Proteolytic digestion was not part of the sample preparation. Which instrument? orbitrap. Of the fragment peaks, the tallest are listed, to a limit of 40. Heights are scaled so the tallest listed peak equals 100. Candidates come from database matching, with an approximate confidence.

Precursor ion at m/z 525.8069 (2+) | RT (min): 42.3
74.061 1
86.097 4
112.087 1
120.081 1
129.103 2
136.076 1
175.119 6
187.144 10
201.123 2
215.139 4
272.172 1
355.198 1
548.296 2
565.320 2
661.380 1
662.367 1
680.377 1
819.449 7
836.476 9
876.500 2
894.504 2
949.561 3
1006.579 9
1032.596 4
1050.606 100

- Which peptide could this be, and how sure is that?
  TLSALYARR
Match confidence: 99%

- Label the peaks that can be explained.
    74.06 a1
  86.10 imm(L/I)
  112.09 imm(R-NH3)
  136.08 imm(Y)
  175.12 y1
  187.14 a2
  215.14 b2
  355.20 b4-H2O
  548.30 y4-NH3
  565.32 y4
  661.38 y5-NH3
  819.45 y7-NH3
  836.48 y7
  876.50 b8
  949.56 y8
  1050.61 parent

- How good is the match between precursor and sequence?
  m/z (calc) = 525.8064; error = +1.0 ppm.

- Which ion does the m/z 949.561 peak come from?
  At m/z 949.561: y8, corresponding to the last 8 residues (LSALYARR), charge 1+.

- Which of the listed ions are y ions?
  y1, y4, y7 and y8.

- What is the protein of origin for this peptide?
  Bax inhibitor 1 (TMBIM6, P55061), residues 129 to 137.